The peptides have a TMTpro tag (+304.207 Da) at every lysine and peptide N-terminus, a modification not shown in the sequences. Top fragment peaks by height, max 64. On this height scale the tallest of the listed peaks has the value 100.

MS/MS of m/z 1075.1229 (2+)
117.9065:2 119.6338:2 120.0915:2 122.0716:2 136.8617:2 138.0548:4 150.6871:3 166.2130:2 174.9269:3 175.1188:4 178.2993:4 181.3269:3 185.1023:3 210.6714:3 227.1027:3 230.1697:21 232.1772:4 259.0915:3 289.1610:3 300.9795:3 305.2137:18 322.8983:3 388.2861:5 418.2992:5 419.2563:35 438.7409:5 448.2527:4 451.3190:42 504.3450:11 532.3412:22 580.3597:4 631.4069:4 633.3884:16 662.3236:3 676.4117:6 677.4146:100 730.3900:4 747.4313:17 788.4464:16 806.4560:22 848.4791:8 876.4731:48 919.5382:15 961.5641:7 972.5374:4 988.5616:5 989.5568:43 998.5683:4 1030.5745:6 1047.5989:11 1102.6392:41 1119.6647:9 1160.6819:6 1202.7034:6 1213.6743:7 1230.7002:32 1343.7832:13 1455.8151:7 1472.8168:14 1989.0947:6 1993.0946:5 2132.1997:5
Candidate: NITNELLQIEPEK
Certainty: confident
Calculated monoisotopic mass: 2148.2287 Da; Error: +1.2 ppm; Explained intensity: 79%; Cleavages seen: 12 of 12; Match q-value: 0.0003; Species: Mus musculus; Observed mass: 2148.231 Da; Stretches of unproven order: none
Peak annotations: [(227.1027, "int. EP"), (305.2137, "whole tag"), (419.2563, "b1"), (451.3190, "y1"), (504.3450, "a2"), (532.3412, "b2"), (580.3597, "y2"), (633.3884, "b3"), (677.4146, "y3"), (747.4313, "b4"), (788.4464, "y4-H2O"), (806.4560, "y4"), (848.4791, "a5"), (876.4731, "b5"), (919.5382, "y5"), (961.5641, "a6"), (972.5374, "b6-NH3"), (989.5568, "b6"), (1030.5745, "y6-NH3"), (1047.5989, "y6"), (1102.6392, "b7"), (1160.6819, "y7"), (1202.7034, "a8"), (1213.6743, "b8-NH3"), (1230.7002, "b8"), (1343.7832, "b9"), (1472.8168, "b10")]

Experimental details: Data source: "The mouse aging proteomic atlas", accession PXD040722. Taxon: Mus musculus. Experimental condition: strain: C57BL/6J; genotype: wild type; mixed in run: ages 6, 15, 24 and 30 months. Proteins were digested with trypsin. MS/MS acquired on Orbitrap Fusion Lumos.